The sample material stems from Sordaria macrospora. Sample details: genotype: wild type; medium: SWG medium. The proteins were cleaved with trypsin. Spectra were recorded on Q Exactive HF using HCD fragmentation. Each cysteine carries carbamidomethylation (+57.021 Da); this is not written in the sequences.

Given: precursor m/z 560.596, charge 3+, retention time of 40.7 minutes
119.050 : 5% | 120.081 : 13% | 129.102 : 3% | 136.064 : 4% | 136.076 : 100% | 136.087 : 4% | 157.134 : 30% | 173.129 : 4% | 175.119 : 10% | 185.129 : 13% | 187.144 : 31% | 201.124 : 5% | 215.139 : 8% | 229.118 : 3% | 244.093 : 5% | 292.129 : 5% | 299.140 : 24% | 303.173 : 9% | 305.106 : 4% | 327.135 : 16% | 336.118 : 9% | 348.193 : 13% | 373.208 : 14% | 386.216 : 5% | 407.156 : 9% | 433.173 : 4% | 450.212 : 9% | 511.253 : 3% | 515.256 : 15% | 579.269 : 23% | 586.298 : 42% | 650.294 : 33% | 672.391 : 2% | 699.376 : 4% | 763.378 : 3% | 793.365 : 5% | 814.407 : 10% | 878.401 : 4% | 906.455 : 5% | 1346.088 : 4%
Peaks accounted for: 136.076 = Imm-Y, 157.134 = a2+, 175.119 = y1+, 185.129 = b2+, 201.124 = int. DI-CO, 229.118 = int. DI, 244.093 = int. QD, 292.129 = int. YQ, 299.140 = int. YY-CO, 303.173 = y2+, 327.135 = int. YY, 348.193 = b3+, 386.216 = y3-CH4SO+, 407.156 = int. YQD, 450.212 = y3+, 511.253 = b4+, 515.256 = y4-CH4SO+, 586.298 = y5-CH4SO+, 650.294 = y5+, 699.376 = y6-CH4SO+, 763.378 = y6+, 814.407 = y7-CH4SO+, 878.401 = y7+
Candidates: {"ALYYYQDIAEM(ox)QR": "confident"}
Modifications: oxidation on M11; Formula: C75H110N18O24S; Matched intensity: 72%; Bond coverage: 9 of 12; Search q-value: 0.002; Neutral mass: 1678.766 Da